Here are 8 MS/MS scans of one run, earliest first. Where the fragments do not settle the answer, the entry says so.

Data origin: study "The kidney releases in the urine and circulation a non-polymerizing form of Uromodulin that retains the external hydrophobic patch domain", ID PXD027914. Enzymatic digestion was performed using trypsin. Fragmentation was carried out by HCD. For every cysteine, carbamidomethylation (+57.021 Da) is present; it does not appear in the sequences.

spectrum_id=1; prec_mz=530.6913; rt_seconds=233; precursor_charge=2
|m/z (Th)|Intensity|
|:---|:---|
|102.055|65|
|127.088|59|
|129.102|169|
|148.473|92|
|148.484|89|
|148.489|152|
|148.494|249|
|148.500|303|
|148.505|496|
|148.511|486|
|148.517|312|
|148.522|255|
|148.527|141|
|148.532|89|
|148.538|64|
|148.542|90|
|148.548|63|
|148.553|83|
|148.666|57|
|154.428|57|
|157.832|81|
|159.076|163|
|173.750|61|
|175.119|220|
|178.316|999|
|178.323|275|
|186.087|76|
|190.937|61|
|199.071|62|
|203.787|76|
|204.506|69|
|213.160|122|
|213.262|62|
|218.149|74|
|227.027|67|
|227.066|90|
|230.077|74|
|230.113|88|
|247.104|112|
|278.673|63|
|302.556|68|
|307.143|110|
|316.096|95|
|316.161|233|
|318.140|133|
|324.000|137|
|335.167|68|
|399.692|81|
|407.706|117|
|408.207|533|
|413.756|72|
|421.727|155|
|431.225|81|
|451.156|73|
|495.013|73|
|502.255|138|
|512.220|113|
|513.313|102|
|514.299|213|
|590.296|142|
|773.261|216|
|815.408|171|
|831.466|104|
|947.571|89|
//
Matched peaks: y2 +CK = 307.143, y6 = 773.261, b2 +TG = 159.076, y1-18 = 129.102, E immonium = 102.055
What it could be: {"TGEGM(ox)M(ox)DCK": "90%"}
Monoisotopic mass: 1059.3671 Da
Neutral mass: 1059.368 Da

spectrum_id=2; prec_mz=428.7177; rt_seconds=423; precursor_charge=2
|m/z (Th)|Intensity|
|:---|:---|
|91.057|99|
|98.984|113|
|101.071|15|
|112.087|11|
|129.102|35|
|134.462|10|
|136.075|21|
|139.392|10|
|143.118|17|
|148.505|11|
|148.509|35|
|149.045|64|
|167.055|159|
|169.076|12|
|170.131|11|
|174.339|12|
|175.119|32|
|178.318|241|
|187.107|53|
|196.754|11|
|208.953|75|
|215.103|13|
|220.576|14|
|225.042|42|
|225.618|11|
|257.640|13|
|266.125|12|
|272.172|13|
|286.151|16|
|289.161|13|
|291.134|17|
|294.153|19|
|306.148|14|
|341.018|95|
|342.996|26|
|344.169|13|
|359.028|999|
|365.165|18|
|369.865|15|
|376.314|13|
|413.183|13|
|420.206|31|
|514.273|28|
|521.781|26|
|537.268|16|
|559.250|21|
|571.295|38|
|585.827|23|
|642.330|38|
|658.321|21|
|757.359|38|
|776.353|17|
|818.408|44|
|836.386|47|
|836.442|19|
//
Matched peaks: y1 +R = 175.119, y3 +GG = 289.161, y5 +PQ = 514.273, y5^2 = 257.640, y6 +G = 571.295, y6^2 = 286.151, y7 +A = 642.330, y8 +D = 757.359, b2 +VD = 215.103, a2 = 187.107, precursor-17^2 = 420.206, Q immonium = 101.071, R-17 immonium = 112.087
What it could be: {"VDAGPQGGR": "90%"}
Monoisotopic mass: 855.4199 Da
Neutral mass: 855.421 Da

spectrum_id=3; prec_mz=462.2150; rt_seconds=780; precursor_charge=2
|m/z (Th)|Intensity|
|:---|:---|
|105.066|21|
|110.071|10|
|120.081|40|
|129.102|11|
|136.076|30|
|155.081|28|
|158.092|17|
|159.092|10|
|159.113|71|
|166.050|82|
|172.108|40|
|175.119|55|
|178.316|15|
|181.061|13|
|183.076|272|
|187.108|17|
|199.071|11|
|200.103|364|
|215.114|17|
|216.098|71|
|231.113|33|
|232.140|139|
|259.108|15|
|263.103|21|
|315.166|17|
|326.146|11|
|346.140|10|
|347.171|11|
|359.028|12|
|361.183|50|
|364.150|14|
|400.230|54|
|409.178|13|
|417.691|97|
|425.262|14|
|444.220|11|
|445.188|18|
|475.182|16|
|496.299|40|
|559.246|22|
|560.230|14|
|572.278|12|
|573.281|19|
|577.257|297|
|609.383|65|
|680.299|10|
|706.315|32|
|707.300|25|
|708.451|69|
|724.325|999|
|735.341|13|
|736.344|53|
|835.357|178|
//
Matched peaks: y1 +R = 175.119, y2 +G = 232.140, y3 +E = 361.183, y5 +DT = 577.257, y6 +F = 724.325, b2 +AQ = 200.103, b3 +F = 347.171, y1-17 = 158.092, y2-17 = 215.114, y4-18 = 444.220, y5-18 = 559.246, y5-17 = 560.230, y6-18 = 706.315, y6-17 = 707.300, y7-17 = 835.357, y7-18^2 = 417.691, b2-17 = 183.076, a2 = 172.108, FD internal = 263.103, FDT-18 internal = 346.140, FDT internal = 364.150, F immonium = 120.081
What it could be: {"AQFDTEGR": "99%"}
Monoisotopic mass: 922.4145 Da
Neutral mass: 922.415 Da

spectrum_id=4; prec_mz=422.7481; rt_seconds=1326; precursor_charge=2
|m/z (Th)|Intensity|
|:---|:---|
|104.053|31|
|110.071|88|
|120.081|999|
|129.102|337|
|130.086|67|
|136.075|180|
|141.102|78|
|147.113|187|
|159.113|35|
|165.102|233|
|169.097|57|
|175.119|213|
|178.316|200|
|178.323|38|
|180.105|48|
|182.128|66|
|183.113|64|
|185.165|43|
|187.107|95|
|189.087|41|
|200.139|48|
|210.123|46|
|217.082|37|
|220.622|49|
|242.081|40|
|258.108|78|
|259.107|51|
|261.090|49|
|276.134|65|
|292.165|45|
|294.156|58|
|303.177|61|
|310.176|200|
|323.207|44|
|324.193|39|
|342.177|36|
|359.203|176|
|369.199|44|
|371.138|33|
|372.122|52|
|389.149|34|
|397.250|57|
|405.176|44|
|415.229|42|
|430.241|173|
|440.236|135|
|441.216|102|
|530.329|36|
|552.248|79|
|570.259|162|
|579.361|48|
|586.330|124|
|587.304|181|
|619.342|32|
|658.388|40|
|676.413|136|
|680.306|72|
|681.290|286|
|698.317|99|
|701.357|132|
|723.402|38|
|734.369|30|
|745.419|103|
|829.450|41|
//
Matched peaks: y1 +R = 175.119, y4 +ELL = 530.329, y6 +GA = 658.388, y7 +S = 745.419, b2 +VS = 187.107, b2-18 = 169.097, a2 = 159.113
What it could be: {"VSGAELLR": "90%"}
Monoisotopic mass: 843.4814 Da
Neutral mass: 843.482 Da
Apparently also in the isolation window: QVLVKDGVAPSR (3+), giving y3 = 359.203, y4 = 430.241, y6 = 586.330, y7 = 701.357, y8 = 829.450

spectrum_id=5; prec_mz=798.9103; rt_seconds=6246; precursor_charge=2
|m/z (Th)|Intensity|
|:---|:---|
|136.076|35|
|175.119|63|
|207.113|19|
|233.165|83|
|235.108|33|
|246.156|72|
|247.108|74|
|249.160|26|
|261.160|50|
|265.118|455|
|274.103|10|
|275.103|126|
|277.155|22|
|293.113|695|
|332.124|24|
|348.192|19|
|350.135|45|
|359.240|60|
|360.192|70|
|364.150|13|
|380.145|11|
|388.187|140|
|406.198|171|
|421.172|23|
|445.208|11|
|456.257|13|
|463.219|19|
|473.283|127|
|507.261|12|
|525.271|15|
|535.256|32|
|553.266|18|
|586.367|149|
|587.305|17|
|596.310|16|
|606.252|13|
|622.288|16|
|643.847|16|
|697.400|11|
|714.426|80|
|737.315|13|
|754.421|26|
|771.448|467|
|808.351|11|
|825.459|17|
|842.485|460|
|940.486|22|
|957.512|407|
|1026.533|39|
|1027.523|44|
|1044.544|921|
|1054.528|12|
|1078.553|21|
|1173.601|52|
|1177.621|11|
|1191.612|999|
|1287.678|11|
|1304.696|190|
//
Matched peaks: y1 +R = 175.119, y2 +A = 246.156, y3 +L = 359.240, y4 +N = 473.283, y5 +L = 586.367, y6 +Q = 714.426, y7 +G = 771.448, y8 +A = 842.485, y9 +D = 957.512, y10 +S = 1044.544, y11 +F = 1191.612, y11^2 = 596.310, y12 +I = 1304.696, b2 +EY = 293.113, b3 +I = 406.198, b4 +F = 553.266, y4-17 = 456.257, y6-17 = 697.400, y7-17 = 754.421, y8-17 = 825.459, y9-17 = 940.486, y10-18 = 1026.533, y10-17 = 1027.523, y11-18 = 1173.601, y11-18^2 = 587.305, y12-17 = 1287.678, y12-18^2 = 643.847, b2-18 = 275.103, b3-18 = 388.187, b4-18 = 535.256, b5-18 = 622.288, b6-18 = 737.315, b7-18 = 808.351, a2 = 265.118, a4 = 525.271, FS-28 internal = 207.113, IF-28 internal = 233.165, FS internal = 235.108, YI-28 internal = 249.160, IF internal = 261.160, SDA internal = 274.103, YI internal = 277.155, FSD-18 internal = 332.124, IFS internal = 348.192, FSD internal = 350.135, FSDA internal = 421.172, IFSD internal = 463.219, Y immonium = 136.076
What it could be: {"EYIFSDAGQLNLAR": "70%", "EYIFSDAGQINLAR": "20%"}
Neutral mass: 1595.806 Da

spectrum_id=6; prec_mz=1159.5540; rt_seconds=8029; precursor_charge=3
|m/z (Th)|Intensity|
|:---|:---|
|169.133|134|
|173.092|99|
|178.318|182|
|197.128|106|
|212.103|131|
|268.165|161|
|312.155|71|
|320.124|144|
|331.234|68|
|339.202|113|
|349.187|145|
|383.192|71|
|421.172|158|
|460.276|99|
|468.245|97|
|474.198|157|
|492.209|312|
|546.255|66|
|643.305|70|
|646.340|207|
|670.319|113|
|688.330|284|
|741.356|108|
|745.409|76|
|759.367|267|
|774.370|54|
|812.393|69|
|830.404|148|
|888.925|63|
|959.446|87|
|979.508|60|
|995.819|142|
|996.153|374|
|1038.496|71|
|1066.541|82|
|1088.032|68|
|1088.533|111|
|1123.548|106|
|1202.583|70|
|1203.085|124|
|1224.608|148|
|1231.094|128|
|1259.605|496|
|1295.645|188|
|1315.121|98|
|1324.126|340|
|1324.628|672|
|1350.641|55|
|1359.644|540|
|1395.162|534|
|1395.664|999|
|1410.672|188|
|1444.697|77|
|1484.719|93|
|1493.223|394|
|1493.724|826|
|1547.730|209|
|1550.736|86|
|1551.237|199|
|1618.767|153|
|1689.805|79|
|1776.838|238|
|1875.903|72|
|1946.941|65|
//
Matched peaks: y3 +LAK = 331.234, y4 +E = 460.276, y6 +GE = 646.340, y7 +V = 745.409, y9 +SF = 979.508, y10 +S = 1066.541, y12 +GT = 1224.608, y13 +A = 1295.645, y14 +D = 1410.672, y15 +H = 1547.730, y15^2 = 774.370, y16 +A = 1618.767, y17 +A = 1689.805, y18 +S = 1776.838, y18^2 = 888.925, y19 +V = 1875.903, y20 +A = 1946.941, y21^2 +E = 1038.496, y22^2 +V = 1088.032, y23^2 +A = 1123.548, y25^2 +SA = 1202.583, y26^2 +G = 1231.094, y27^2 +G = 1259.605, y28^2 +E = 1324.126, y29^2 +A = 1359.644, y30^2 +A = 1395.162, y32^2 +PV = 1493.223, y33^2 +D = 1550.736, b2 +AT = 173.092, b5 +GFD = 492.209, b7 +PV = 688.330, b8 +A = 759.367, b9 +A = 830.404, b10 +E = 959.446, y28-18^2 = 1315.121, y29-18^2 = 1350.641, y32-17^2 = 1484.719, b3-18 = 212.103, b5-18 = 474.198, b7-18 = 670.319, b8-18 = 741.356, b9-18 = 812.393, PV-28 internal = 169.133, PV internal = 197.128, PVA internal = 268.165, DPV internal = 312.155, GFD internal = 320.124, PVAA internal = 339.202, DPVA internal = 383.192, TGFD internal = 421.172, PVAAE internal = 468.245, y22^2 M+1 = 1088.533, y25^2 M+1 = 1203.085, y28^2 M+1 = 1324.628, y30^2 M+1 = 1395.664, y32^2 M+1 = 1493.724, y33^2 M+1 = 1551.237
What it could be: {"ATGFDPVAAEGGSAAVEAVSAAHDAGTSSFVGEELAK": "98%"}
Monoisotopic mass: 3475.6379 Da
Neutral mass: 3475.640 Da

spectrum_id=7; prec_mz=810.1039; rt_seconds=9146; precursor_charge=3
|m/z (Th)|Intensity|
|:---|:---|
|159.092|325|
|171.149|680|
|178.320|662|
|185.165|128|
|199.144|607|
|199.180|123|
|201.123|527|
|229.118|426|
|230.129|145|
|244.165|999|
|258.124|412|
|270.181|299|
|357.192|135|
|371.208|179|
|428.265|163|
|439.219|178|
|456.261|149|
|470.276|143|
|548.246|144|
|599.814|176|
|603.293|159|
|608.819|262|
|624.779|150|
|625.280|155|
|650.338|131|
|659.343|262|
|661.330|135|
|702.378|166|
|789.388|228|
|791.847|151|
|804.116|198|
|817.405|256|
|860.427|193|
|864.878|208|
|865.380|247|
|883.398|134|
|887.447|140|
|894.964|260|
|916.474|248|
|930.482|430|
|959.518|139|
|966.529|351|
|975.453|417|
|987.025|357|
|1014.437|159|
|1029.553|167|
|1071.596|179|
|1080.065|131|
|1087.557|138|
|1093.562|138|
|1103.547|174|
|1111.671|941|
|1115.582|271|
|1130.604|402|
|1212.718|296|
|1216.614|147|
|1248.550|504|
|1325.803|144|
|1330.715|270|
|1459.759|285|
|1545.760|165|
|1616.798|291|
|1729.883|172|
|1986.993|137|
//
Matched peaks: y2 +PK = 244.165, y6 = 702.378, y7 +D = 817.405, y8 +V = 916.474, y9 +L = 1029.553, y10 +T = 1130.604, y12 +SL = 1330.715, y13 +E = 1459.759, y16^2 +SEI = 894.964, y17^2 +A = 930.482, y18^2 +L = 987.025, y19^2 +W = 1080.065, y20^2 +A = 1115.582, b2 +VV = 199.144, b3 +A = 270.181, b4 +W = 456.261, a2 = 171.149, a4 = 428.265, VAW internal = 357.192, AWL internal = 371.208, VAWL internal = 470.276, W immonium = 159.092
What it could be: {"VVAWLASEIESLTLVDTNKDPK": "99%"}
Monoisotopic mass: 2427.2897 Da
Neutral mass: 2427.290 Da
Apparently also in the isolation window: ERFDIQADKLTPTELLNALLK (3+), giving b4 = 548.246, b5 = 661.330, b6 = 789.388, b7 = 860.427, b8 = 975.453, b9 = 1103.547, y10 = 1111.671, y11 = 1212.718, y12 = 1325.803

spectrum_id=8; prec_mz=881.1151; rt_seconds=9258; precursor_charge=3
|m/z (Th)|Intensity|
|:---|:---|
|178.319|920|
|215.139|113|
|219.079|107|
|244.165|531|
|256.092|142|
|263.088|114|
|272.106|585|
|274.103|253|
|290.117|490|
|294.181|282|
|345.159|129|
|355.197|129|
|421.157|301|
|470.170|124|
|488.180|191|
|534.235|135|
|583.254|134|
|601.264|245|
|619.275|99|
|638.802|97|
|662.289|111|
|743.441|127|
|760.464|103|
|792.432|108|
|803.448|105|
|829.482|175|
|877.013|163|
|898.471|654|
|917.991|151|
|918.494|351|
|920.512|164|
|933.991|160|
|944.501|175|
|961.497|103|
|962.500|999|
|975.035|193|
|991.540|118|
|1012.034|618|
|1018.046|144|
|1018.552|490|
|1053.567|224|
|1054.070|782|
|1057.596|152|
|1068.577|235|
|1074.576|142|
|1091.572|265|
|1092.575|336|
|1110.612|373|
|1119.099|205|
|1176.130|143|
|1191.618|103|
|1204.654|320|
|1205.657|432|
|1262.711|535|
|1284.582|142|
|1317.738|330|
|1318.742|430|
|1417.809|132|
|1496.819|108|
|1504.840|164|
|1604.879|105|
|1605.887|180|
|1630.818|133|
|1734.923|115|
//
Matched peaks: y2 +FK = 294.181, y11 = 1262.711, y13 +PH = 1496.819, y14^2 +S = 792.432, y16^2 +PD = 898.471, y17^2 +A = 933.991, y18^2 +G = 962.500, y19^2 +V = 1012.034, y20^2 +L = 1068.577, y21^2 +T = 1119.099, b3 +DGT = 274.103, b6 +MTL = 619.275, b3-18 = 256.092, b5-18 = 488.180, b6-18 = 601.264
What it could be: {"DGTMTLVGAPDSPHPSPTVFNLIFK": "90%"}
Monoisotopic mass: 2640.3258 Da
Neutral mass: 2640.323 Da
Apparently also in the isolation window: ASMMIASLTETSVILFDKDTLQPK (3+), giving y2 = 244.165, b3 = 290.117, b4 = 421.157, y7 = 829.482, y8 = 944.501, y9 = 1091.572, y10 = 1204.654, y11 = 1317.738, y14 = 1604.879